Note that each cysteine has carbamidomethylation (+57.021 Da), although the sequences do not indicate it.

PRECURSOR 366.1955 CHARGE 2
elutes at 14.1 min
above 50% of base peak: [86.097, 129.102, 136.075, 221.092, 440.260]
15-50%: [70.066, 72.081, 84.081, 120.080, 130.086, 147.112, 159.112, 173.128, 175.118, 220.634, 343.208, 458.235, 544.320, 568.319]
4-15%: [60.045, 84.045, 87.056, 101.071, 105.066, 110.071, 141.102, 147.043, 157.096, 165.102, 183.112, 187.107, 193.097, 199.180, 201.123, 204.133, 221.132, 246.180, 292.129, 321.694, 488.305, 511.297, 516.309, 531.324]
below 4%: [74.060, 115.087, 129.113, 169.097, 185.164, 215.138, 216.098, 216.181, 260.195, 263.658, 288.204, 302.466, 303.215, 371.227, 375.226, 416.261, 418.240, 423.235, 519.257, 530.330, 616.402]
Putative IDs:
1. YGAPPAR (confidence 0.99)
PTMs: none; Formula: C33H50N10O9; Monoisotopic mass: 730.3762 Da; Share of listed intensity explained: 39%; Protein match: 26S proteasome non-ATPase regulatory subunit 2 (A0A7M7G7S1); Position in protein: 671-677; Observed mass: 730.376 Da; Residues whose order the peaks leave open: P5-A6
Identified fragments: y1 (175.118), y3 (343.208), y4 (440.260), y4++ (220.634), y5 (511.297), y6 (568.319), b2 (221.092), b3 (292.129), y4-NH3 (423.235), a2 (193.097), immonium P (70.066), immonium R (129.113), immonium Y (136.075)

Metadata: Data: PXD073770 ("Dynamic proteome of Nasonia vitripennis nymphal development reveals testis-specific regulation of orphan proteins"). This one is from Nasonia vitripennis. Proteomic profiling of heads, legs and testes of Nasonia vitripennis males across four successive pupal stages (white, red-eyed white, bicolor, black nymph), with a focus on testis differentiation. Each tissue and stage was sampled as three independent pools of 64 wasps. Protease: trypsin. The peptides were measured on Q Exactive HF.